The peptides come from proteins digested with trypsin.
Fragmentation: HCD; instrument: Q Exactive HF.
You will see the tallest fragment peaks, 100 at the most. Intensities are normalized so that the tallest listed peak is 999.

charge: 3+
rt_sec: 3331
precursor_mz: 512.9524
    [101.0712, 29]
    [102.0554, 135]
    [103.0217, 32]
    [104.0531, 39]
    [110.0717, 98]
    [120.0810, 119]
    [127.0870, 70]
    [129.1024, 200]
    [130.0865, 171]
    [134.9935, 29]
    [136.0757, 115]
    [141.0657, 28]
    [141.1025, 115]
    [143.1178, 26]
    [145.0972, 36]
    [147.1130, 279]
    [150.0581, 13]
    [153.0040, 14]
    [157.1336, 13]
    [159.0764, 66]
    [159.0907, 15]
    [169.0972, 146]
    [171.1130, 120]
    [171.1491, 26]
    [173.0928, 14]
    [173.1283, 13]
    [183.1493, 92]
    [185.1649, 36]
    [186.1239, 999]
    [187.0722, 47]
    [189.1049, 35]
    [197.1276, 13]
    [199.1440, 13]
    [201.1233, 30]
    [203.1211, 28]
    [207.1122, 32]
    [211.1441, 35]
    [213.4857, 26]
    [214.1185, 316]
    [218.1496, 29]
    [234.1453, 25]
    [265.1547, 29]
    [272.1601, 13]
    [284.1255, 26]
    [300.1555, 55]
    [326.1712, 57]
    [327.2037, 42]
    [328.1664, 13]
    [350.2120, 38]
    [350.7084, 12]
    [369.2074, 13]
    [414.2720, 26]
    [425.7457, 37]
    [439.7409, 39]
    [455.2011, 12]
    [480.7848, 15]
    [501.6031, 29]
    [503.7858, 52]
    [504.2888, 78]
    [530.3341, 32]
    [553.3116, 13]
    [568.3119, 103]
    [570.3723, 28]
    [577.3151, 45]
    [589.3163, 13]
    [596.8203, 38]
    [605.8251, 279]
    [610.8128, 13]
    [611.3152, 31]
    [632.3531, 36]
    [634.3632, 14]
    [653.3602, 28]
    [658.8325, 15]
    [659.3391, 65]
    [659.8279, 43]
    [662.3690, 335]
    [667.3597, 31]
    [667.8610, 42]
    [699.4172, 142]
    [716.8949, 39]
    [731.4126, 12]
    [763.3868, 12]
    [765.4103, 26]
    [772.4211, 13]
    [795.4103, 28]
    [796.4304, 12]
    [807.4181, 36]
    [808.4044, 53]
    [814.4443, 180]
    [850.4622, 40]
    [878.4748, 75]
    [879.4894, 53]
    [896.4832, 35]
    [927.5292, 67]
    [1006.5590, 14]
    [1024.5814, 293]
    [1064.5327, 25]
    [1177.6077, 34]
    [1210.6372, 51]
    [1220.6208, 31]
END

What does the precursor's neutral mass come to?
1535.835 Da, where the mass equals 3 times (m/z − 1.00728).

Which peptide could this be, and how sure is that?
NVIGEPIDERGPIK
Chance of being right: 99%
Other possibilities: none

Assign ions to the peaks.
imm(E) (102.0554), y1-H2O+ (129.1024), y1-NH3+ (130.0865), int(IG-CO) (143.1178), y1+ (147.1130), int(GE-CO) (159.0764), int(IG) (171.1130), int(PI-CO) (183.1493), a2+ (186.1239), int(GE) (187.0722), int(PI) (211.1441), b2+ (214.1185), int(GEP) (284.1255), int(IGE) (300.1555), int(PID) (326.1712), b3+ (327.2037), y6++ (350.2120), y4+ (414.2720), y9-H2O++ (503.7858), y10-H2O++ (568.3119), y5+ (570.3723), y10++ (577.3151), y11-H2O++ (596.8203), y11++ (605.8251), int(PIDER) (611.3152), y12-H2O++ (653.3602), y12++ (662.3690), y6+ (699.4172), y7-H2O+ (796.4304), y7+ (814.4443), y8+ (927.5292), y9+ (1024.5814), y11+ (1210.6372)

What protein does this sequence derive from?
ATP synthase F(1) complex catalytic subunit beta, mitochondrial (Atp5f1b, P56480), residues 146 to 159.

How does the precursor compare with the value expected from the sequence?
Calculation gives m/z 512.9509, hence an error of +3.0 ppm.